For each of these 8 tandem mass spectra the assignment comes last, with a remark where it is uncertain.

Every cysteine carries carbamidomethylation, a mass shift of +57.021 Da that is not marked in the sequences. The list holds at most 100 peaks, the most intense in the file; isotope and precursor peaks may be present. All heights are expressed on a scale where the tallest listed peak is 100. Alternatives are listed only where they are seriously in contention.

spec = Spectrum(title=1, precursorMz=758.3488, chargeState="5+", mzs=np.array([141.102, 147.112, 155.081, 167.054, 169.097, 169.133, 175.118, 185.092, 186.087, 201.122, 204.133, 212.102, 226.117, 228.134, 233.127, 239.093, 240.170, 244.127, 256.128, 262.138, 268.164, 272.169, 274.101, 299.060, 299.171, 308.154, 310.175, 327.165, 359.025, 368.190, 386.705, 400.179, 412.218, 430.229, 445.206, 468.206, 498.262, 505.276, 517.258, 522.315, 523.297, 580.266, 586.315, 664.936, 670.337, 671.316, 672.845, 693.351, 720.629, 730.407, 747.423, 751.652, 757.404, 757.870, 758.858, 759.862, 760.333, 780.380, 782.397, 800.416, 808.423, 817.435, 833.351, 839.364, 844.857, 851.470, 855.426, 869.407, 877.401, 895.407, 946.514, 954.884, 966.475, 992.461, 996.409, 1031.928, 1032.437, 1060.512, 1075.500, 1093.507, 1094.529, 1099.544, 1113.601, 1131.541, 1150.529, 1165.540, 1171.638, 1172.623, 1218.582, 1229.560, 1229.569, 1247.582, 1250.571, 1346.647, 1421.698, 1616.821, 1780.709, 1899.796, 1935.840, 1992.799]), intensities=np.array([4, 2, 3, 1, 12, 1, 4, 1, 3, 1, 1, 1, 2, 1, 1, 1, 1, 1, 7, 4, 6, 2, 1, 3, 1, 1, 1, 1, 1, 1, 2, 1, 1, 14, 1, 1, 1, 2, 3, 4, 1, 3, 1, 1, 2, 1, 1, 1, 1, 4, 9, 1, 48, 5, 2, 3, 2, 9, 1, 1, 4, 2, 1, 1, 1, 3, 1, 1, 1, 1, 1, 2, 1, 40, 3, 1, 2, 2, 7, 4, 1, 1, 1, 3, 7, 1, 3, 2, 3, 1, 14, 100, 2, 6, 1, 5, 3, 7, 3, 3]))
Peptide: SSEPVREDSSGMHHEN(+0.98)QTYPPYSPQAQPQPIHR [likely]
Peak assignments: 175.118 (y1) | 522.315 (y4) | 747.423 (y6) | 946.514 (y8) | 1171.638 (y10) | 586.315 (y10^2) | 808.423 (y14^2) | 833.351 (b15^2) | 1780.709 (b16) | 954.884 (b17^2) | 730.407 (y6-17) | 1992.799 (b18-17) | 996.409 (b18-18^2)

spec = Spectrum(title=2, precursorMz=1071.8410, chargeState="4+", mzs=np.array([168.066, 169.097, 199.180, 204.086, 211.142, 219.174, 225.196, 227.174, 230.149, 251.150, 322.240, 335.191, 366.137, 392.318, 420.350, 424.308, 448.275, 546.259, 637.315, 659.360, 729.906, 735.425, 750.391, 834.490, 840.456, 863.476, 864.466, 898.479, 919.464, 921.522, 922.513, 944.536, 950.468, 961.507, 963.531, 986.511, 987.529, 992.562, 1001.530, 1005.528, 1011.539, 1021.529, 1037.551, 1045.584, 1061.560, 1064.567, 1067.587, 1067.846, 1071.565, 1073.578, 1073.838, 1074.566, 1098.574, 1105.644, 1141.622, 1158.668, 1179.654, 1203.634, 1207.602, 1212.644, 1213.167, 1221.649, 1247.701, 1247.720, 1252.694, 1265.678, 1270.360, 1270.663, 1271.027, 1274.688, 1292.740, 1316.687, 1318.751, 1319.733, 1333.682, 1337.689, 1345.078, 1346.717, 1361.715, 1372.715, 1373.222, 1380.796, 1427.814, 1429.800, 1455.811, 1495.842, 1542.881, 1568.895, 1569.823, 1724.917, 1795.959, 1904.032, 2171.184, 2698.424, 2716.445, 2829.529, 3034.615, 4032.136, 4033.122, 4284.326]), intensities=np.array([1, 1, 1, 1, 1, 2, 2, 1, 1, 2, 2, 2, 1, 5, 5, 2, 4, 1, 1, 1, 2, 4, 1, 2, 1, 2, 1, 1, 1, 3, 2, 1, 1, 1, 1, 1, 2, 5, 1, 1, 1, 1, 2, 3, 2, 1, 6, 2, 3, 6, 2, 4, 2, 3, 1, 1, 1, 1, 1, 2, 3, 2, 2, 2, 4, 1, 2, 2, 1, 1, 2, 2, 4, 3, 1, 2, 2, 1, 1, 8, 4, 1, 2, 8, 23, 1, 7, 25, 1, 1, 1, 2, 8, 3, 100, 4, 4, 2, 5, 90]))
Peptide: (+26.02)-LLSHCLLVTLAAHLPAEFTPAVHASLDKFLASVSTVLTSK [toss-up]
Peak assignments: 335.191 (y3) | 448.275 (y4) | 735.425 (y7) | 834.490 (y8) | 921.522 (y9) | 992.562 (y10) | 1105.644 (y11) | 1252.694 (y12) | 1380.796 (y13) | 1495.842 (y14) | 1904.032 (y18) | 2171.184 (y21) | 1274.688 (y24^2) | 2716.445 (y26) | 2829.529 (y27) | 4032.136 (y38) | 637.315 (b5) | 750.391 (b6) | 863.476 (b7) | 1247.720 (b11) | 1318.751 (b12) | 1455.811 (b13) | 1568.895 (b14) | 1141.622 (b21^2) | 1011.539 (b28^3) | 1265.678 (y24-18^2) | 2698.424 (y26-18) | 944.536 (b8-18) | 1045.584 (b9-18) | 1158.668 (b10-18) | 225.196 (a2) | 1427.814 (a13) | 1067.587 (prec-17^4) | 4284.326 (prec) | 169.097 (internal PA) | 199.180 (internal LL-28) | 211.142 (internal LP) | 227.174 (internal LL) | 251.150 (internal HL) | 1067.846 (prec-17^4 iso1) | 4033.122 (y38 iso1)

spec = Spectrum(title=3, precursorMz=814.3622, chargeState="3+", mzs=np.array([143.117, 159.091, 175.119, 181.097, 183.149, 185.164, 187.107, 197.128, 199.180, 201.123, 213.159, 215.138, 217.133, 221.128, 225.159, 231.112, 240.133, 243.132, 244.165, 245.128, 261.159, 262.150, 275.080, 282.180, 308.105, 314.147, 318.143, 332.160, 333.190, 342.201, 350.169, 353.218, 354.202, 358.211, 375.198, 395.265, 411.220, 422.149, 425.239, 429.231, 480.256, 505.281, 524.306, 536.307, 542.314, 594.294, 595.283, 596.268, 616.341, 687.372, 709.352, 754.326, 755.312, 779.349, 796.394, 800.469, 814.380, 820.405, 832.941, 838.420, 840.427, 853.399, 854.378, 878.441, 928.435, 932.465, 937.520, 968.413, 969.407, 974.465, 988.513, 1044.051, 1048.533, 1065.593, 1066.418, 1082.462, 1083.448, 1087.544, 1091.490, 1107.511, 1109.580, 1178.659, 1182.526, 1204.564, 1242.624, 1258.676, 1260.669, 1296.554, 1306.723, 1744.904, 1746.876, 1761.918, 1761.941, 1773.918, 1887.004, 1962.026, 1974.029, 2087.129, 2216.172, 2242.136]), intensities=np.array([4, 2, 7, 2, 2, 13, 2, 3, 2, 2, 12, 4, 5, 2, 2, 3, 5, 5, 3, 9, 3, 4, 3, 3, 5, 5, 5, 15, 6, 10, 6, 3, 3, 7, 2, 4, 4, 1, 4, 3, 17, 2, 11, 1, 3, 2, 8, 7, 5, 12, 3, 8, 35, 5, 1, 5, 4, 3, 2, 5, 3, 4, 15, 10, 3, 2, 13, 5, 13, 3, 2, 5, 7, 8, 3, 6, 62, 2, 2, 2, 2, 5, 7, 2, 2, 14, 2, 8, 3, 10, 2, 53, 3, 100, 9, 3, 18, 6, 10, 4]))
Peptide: FTTMPFLFCNVNDVCN(+0.98)FASR [near certain]
Peak assignments: 175.119 (y1) | 262.150 (y2) | 333.190 (y3) | 480.256 (y4) | 595.283 (y5) | 755.312 (y6) | 854.378 (y7) | 969.407 (y8) | 1083.448 (y9) | 1182.526 (y10) | 1296.554 (y11) | 350.169 (b3) | 838.420 (b7) | 1066.418 (y9-17) | 231.112 (b2-18) | 332.160 (b3-18) | 820.405 (b7-18) | 221.128 (a2) | 358.211 (internal PFL) | 422.149 (internal FCN) | 505.281 (internal PFLF) | 779.349 (internal PFLFCN)

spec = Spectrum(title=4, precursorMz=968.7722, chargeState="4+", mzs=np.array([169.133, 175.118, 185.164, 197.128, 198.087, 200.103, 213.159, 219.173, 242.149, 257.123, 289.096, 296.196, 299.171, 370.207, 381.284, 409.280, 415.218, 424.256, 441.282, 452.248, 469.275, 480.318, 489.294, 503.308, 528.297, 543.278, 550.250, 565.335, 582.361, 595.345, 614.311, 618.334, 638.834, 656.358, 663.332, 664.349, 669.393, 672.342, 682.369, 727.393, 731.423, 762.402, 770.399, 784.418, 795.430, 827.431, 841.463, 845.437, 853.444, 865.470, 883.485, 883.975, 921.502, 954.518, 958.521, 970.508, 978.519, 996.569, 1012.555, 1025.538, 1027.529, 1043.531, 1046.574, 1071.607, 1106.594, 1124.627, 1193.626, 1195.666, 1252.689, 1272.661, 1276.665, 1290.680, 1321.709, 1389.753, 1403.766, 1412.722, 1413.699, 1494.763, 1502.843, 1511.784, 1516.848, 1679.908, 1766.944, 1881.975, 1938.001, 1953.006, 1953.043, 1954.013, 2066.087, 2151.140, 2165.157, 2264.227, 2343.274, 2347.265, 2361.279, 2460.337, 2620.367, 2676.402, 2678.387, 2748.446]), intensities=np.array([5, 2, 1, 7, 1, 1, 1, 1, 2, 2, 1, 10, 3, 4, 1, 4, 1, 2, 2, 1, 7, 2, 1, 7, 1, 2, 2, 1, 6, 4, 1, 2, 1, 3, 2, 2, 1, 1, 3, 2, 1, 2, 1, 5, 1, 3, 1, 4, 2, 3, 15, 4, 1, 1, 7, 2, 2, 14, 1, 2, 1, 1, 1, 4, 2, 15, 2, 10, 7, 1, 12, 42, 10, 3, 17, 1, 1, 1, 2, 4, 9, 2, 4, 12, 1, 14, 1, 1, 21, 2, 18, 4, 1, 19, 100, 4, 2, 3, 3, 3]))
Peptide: LGQAVLSDVLQAGCVPVVIADSYILPFSEVLDWK(+14.02)R [very likely]
Peak assignments: 175.118 (y1) | 503.308 (y3) | 618.334 (y4) | 731.423 (y5) | 1193.626 (y9) | 1290.680 (y10) | 1403.766 (y11) | 1516.848 (y12) | 1679.908 (y13) | 1766.944 (y14) | 883.975 (y14^2) | 1881.975 (y15) | 1953.006 (y16) | 2066.087 (y17) | 2165.157 (y18) | 2264.227 (y19) | 2361.279 (y20) | 2460.337 (y21) | 2620.367 (y22) | 2748.446 (y24) | 299.171 (b3) | 370.207 (b4) | 469.275 (b5) | 582.361 (b6) | 669.393 (b7) | 784.418 (b8) | 883.485 (b9) | 996.569 (b10) | 1124.627 (b11) | 1195.666 (b12) | 1252.689 (b13) | 1412.722 (b14) | 1511.784 (b15) | 1272.661 (y10-18) | 2343.274 (y20-18) | 452.248 (b5-17) | 565.335 (b6-17) | 865.470 (b9-18) | 1494.763 (b15-17) | 441.282 (a5) | 169.133 (internal VP-28) | 185.164 (internal VL-28) | 197.128 (internal VP) | 200.103 (internal QA) | 213.159 (internal VL) | 242.149 (internal LQ) | 257.123 (internal GQA) | 289.096 (internal AGC) | 296.196 (internal VPV) | 409.280 (internal PVVI) | 415.218 (internal VLSD) | 480.318 (internal PVVIA) | 595.345 (internal PVVIAD) | 1954.013 (y16 iso1)

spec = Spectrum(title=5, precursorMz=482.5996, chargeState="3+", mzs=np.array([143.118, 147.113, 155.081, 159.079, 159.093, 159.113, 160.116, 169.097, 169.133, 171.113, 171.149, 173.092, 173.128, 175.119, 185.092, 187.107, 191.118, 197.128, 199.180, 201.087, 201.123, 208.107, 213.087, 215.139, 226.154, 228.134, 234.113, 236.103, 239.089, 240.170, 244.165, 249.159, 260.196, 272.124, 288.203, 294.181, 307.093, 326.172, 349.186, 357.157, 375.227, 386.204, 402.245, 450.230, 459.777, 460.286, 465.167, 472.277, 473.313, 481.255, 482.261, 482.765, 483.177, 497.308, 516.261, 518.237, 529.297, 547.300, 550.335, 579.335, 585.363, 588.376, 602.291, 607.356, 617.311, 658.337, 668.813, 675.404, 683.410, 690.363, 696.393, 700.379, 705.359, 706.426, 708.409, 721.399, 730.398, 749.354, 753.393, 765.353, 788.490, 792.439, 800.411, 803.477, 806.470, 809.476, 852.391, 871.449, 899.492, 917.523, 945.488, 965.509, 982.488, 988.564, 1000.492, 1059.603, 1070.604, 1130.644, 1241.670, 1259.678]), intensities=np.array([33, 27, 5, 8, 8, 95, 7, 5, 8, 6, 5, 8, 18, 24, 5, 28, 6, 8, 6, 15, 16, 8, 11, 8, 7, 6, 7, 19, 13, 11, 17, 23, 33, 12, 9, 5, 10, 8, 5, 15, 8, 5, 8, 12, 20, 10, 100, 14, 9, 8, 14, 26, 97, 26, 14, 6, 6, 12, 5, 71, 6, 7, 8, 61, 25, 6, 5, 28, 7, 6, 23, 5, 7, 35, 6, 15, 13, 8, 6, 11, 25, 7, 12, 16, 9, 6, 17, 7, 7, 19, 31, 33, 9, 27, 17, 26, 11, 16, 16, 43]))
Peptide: SVEAAAELSAK(+14.02)DLK [very likely]
Peak assignments: 147.113 (y1) | 260.196 (y2) | 375.227 (y3) | 588.376 (y5) | 675.404 (y6) | 788.490 (y7) | 917.523 (y8) | 988.564 (y9) | 1059.603 (y10) | 1130.644 (y11) | 1259.678 (y12) | 187.107 (b2) | 1241.670 (y12-18) | 169.097 (b2-18) | 159.113 (a2) | 272.124 (internal EAA) | 160.116 (a2 iso1)

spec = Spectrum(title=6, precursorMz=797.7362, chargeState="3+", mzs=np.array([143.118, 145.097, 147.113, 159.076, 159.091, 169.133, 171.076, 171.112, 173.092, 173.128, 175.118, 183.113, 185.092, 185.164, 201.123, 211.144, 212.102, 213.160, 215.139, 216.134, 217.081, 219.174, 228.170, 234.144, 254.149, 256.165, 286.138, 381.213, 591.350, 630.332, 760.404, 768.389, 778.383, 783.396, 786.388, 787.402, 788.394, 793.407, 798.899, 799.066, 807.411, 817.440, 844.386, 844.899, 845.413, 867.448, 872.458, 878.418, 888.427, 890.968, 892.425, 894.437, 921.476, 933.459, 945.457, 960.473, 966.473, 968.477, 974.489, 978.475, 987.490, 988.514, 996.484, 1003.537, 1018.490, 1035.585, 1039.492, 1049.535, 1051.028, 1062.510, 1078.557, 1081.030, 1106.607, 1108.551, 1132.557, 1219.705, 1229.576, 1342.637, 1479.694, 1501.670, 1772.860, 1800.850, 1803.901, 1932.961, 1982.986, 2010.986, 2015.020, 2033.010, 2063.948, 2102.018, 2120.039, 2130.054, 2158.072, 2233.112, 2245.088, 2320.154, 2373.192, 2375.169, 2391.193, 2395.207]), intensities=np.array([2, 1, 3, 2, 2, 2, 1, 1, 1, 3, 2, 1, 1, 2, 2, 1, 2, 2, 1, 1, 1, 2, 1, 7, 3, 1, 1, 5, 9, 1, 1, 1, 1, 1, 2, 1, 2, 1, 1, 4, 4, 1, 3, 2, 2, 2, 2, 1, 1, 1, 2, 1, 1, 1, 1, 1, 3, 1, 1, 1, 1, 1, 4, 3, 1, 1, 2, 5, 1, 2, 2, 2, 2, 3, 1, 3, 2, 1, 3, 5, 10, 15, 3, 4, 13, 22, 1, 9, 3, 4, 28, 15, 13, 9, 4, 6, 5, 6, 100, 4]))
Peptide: ASISTENFRPNFDVSIPLFSK and a sodium ion in place of a proton (+21.982 Da), position not fixed by the fragments [very likely]
Peak assignments: 147.113 (y1) | 234.144 (y2) | 381.213 (y3) | 591.350 (y5) | 890.968 (y15^2) | 2033.010 (y17) | 2120.039 (y18) | 2233.112 (y19) | 2320.154 (y20) | 159.076 (b2) | 1501.670 (b13) | 844.386 (b15^2) | 1800.850 (b16) | 2010.986 (b18) | 2158.072 (b19) | 2245.088 (b20) | 216.134 (y2-18) | 2102.018 (y18-18) | 1108.551 (y19-17^2) | 254.149 (b3-18) | 1772.860 (a16) | 1982.986 (a18) | 2130.054 (a19) | 2391.193 (prec)

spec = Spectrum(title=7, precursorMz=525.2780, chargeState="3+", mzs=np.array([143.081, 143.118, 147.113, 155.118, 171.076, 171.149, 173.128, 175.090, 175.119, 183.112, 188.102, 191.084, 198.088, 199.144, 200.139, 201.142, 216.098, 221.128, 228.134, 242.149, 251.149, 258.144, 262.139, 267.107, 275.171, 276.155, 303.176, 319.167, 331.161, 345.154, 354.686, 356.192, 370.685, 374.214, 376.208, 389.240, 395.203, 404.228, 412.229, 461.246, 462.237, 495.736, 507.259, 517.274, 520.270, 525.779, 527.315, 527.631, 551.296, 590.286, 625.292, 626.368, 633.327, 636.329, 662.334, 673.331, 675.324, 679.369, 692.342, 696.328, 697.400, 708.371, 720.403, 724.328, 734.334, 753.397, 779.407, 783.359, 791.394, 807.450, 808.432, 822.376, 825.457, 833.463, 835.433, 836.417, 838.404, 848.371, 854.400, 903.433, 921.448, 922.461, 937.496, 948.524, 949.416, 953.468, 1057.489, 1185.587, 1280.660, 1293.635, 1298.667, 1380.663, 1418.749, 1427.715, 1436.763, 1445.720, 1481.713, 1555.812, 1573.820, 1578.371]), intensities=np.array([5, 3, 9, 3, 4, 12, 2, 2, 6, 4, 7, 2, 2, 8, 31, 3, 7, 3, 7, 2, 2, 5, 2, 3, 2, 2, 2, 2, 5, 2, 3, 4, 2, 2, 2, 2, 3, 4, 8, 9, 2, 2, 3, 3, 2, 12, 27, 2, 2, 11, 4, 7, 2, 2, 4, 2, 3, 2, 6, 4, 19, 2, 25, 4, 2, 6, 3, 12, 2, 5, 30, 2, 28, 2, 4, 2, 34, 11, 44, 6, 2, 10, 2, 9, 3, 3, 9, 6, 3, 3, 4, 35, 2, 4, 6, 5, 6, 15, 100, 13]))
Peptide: HEEK(+14.02)VAAYDKLEK [long shot]; alternatively HEE(+14.02)KVAAYDKLEK [long shot]
Peak assignments (first sequence): 147.113 (y1) | 276.155 (y2) | 389.240 (y3) | 937.496 (y8) | 1436.763 (y12) | 267.107 (b2) | 319.167 (b5^2) | 708.371 (b6) | 354.686 (b6^2) | 779.407 (b7) | 1057.489 (b9) | 1185.587 (b10) | 1298.667 (b11) | 1427.715 (b12) | 258.144 (y2-18) | 1418.749 (y12-18) | 1280.660 (b11-18) | 1573.820 (prec)

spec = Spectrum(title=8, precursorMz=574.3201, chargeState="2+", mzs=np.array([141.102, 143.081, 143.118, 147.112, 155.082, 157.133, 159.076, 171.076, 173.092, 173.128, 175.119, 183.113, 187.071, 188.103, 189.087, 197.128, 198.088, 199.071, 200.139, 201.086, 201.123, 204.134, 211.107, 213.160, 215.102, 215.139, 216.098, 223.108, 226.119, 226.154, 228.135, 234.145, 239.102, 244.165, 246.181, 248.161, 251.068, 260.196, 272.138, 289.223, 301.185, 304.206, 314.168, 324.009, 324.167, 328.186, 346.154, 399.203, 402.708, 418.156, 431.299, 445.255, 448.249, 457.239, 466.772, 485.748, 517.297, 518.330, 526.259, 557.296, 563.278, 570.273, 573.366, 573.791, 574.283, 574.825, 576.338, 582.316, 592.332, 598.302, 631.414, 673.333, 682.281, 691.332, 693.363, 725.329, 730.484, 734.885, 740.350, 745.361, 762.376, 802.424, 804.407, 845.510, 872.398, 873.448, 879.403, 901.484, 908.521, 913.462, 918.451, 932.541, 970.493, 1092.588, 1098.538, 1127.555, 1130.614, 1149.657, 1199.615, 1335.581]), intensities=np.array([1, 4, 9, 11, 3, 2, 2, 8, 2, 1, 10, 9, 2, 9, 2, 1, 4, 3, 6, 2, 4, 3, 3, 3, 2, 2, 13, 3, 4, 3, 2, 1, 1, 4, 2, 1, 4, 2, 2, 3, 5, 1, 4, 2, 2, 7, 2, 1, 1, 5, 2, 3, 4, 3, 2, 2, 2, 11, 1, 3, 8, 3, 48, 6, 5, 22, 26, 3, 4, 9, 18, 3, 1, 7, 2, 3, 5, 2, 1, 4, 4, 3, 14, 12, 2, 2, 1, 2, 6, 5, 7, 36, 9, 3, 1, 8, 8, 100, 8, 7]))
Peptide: NTSDVISAAK(+14.02)K [very likely]; alternatively NTSDVISAAKK(+14.02) [long shot]
Peak assignments (first sequence): 147.112 (y1) | 289.223 (y2) | 431.299 (y4) | 518.330 (y5) | 631.414 (y6) | 730.484 (y7) | 845.510 (y8) | 932.541 (y9) | 466.772 (y9^2) | 517.297 (y10^2) | 216.098 (b2) | 418.156 (b4) | 198.088 (b2-18) | 199.071 (b2-17) | 188.103 (a2) | 328.186 (internal DVI)

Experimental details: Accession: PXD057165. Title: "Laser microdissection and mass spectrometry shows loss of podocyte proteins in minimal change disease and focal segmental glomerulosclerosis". The sample was prepared from Homo sapiens. Experimental condition: material: kidney glomeruli (laser-microdissected, FFPE biopsy); clinical group: membranous nephropathy. Peptides were generated by digestion with trypsin. Spectra were acquired on Q Exactive.